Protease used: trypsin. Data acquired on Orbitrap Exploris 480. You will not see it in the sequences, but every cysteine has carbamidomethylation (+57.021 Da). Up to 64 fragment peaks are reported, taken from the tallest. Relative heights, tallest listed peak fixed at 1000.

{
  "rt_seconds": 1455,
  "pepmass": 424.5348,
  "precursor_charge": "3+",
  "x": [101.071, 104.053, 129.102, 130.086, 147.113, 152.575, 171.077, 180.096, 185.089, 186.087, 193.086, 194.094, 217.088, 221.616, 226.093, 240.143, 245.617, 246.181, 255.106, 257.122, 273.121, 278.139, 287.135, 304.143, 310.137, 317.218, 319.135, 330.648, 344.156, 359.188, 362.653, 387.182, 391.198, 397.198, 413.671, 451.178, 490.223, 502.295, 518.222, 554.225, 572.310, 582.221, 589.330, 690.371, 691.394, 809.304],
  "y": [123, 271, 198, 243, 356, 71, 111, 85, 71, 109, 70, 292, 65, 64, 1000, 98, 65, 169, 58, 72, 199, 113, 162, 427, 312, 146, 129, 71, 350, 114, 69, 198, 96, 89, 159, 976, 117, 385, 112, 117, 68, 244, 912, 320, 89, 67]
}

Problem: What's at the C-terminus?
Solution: Lysine, i.e. K.

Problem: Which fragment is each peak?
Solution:
* 147.113 = y1
* 246.181 = y2
* 317.218 = y3
* 502.295 = y5
* 589.330 = y6
* 690.371 = y7
* 304.143 = b2
* 152.575 = b2 2+
* 451.178 = b3
* 226.093 = b3 2+
* 582.221 = b4
* 129.102 = y1-H2O
* 130.086 = y1-NH3
* 240.143 = b2-CH4SO
* 387.182 = b3-CH4SO
* 217.088 = b3-H2O 2+
* 518.222 = b4-CH4SO
* 809.304 = b7-H2O
* 554.225 = a4
* 186.087 = internal GQ
* 255.106 = internal SGQ-H2O
* 257.122 = internal GQA
* 273.121 = internal SGQ
* 344.156 = internal SGQA
* 101.071 = immonium Q
* 104.053 = immonium M

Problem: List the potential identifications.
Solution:
- RM[Oxidation]M[Oxidation]MTSGQAVK | 95%

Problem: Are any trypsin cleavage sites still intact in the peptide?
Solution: 1 left uncut: after R1.

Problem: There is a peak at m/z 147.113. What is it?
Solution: The signal at m/z 147.113 is annotated y1: the last residue (K), charge 1+.

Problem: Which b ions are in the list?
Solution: b2, b3 and b4.

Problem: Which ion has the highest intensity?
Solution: The peak at m/z 226.093 comes from b3 2+, that is, the first 3 residues (RMM), charge 2+.